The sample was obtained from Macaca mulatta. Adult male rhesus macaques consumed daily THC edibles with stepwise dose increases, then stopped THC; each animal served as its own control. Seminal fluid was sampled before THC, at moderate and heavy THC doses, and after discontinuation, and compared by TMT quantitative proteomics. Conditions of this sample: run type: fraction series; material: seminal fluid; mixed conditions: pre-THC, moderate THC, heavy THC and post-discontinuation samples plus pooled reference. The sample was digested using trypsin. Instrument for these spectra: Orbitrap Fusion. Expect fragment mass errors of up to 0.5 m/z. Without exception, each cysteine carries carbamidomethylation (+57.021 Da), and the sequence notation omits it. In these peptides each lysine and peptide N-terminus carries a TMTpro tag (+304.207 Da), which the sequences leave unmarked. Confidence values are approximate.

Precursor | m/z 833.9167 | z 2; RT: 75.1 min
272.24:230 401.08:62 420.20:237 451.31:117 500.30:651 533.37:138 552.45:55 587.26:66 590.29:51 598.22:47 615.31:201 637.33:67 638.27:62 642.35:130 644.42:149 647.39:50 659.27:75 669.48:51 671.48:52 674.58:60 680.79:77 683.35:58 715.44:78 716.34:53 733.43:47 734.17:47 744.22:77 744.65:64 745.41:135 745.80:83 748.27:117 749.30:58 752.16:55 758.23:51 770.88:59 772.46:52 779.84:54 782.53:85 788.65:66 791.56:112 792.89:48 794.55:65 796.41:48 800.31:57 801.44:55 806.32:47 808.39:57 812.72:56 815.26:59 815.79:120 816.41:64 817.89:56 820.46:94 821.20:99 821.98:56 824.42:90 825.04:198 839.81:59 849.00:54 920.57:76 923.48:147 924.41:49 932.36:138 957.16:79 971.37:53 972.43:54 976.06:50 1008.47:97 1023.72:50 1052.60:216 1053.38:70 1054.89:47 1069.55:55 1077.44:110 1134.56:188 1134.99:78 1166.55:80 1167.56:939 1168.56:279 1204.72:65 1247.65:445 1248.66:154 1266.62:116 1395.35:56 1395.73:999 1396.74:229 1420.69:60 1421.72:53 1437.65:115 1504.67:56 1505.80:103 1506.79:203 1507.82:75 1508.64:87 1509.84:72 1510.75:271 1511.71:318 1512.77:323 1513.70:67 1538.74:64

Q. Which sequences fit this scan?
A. DLGGFEEDVEPR, probability 0.99

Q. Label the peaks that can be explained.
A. 272.24 y2+, 500.30 y4+, 615.31 y5+, 1077.44 y9+, 1134.56 y10+, 1247.65 y11+, 420.20 b1+, 533.37 b2+, 590.29 b3+, 647.39 b4+, 794.55 b5+, 923.48 b6+, 1052.60 b7+, 1167.56 b8+, 1266.62 b9+, 1395.73 b10+, 598.22 y5-NH3+, 825.04 prec-H2O++, 924.41 b6+ 13C, 1168.56 b8+ 13C, 1396.74 b10+ 13C

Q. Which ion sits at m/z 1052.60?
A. The signal at m/z 1052.60 corresponds to b7+, namely the first 7 residues (DLGGFEE), charge 1+.

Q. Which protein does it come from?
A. 45 kDa calcium-binding protein (SDF4, A0A5F7ZVE3), residues 86 to 97 (shared; other genes: 1).

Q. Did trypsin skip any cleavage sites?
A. Zero.

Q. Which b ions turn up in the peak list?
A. b1, b2, b3, b4, b5, b6, b7, b8, b9 and b10.